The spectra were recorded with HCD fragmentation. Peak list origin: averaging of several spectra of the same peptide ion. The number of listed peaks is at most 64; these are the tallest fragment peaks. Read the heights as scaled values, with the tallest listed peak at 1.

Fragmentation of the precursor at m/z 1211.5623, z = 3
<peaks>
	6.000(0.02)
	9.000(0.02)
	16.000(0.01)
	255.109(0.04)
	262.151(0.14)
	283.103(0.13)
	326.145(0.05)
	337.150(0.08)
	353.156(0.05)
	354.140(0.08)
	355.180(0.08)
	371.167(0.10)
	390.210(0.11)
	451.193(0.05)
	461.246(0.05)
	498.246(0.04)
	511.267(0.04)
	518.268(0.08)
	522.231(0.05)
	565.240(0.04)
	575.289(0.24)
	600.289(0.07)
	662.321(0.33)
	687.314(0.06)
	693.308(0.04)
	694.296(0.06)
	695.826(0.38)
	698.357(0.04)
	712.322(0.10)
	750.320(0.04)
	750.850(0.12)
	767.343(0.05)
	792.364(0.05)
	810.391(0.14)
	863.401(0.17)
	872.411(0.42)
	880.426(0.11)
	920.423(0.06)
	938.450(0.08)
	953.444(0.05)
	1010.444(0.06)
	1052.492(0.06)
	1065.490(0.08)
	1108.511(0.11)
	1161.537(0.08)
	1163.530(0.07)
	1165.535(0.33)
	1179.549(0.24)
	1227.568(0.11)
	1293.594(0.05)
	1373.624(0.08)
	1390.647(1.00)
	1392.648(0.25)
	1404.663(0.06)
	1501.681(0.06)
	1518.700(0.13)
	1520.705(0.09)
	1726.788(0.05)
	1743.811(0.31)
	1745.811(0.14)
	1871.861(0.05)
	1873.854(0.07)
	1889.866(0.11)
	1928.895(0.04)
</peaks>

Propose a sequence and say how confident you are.
1. QGGGAPAGGNIGGGQPQGGWGQPQQPQGGNQFSGGAQSR 99%

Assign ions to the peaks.
y2 262.15
b4-NH3 283.10
b5-H2O 353.16
b5-NH3 354.14
b5 371.17
y3 390.21
b6-NH3 451.19
y4 461.25
y5 518.27
b7-NH3 522.23
y6 575.29
y7 662.32
y14-NH3(2+) 687.31
y14(2+) 695.83
b10-NH3 750.32
y15-H2O(2+) 750.85
b10 767.34
y8-NH3 792.36
b11-NH3 863.40
y17(2+) 872.41
b11 880.43
b12-NH3 920.42
y11 1108.51
b15-H2O 1161.54
y12 1165.54
b15 1179.55
y24(2+) 1227.57
y13 1293.59
y14-NH3 1373.62
y14 1390.65
b17 1404.66
b19-NH3 1501.68
b19 1518.70
y17-NH3 1726.79
y17 1743.81
y18 1871.86
b22 1889.87
y19 1928.90

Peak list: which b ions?
b5, b10, b11, b15, b17, b19 and b22.

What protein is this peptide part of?
Single-stranded DNA-binding protein (ssb, P0AGE0), residues 117 to 155.